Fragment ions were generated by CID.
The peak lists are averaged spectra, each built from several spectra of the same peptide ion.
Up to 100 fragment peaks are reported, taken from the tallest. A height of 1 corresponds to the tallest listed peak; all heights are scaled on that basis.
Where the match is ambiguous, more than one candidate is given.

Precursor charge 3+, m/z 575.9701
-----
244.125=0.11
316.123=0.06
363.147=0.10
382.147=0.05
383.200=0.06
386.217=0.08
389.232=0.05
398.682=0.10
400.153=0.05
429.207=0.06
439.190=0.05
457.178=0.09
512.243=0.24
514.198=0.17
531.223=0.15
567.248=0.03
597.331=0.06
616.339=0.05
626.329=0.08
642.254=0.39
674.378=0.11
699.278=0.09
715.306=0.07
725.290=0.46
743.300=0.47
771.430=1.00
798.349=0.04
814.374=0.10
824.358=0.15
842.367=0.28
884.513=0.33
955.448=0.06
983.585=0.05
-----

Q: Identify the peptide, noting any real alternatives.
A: HDFGGQTVLPVWELK (secure)

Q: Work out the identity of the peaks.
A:
mz,ion
389.232,y3 +ELK
674.378,y5 +VW
771.430,y6 +P
386.217,y6(2+)
884.513,y7 +L
983.585,y8 +V
400.153,b3 +HDF
457.178,b4 +G
514.198,b5 +G
642.254,b6 +Q
743.300,b7 +T
842.367,b8 +V
955.448,b9 +L
382.147,b3-H2O
725.290,b7-H2O
363.147,b7-H2O(2+)
824.358,b8-H2O
715.306,a7
814.374,a8
316.123,WE internal
383.200,PVW internal
429.207,WEL internal
512.243,PVWE internal

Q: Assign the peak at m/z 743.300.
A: Assignment for m/z 743.300: b7, i.e. the first 7 residues (HDFGGQT), charge 1+.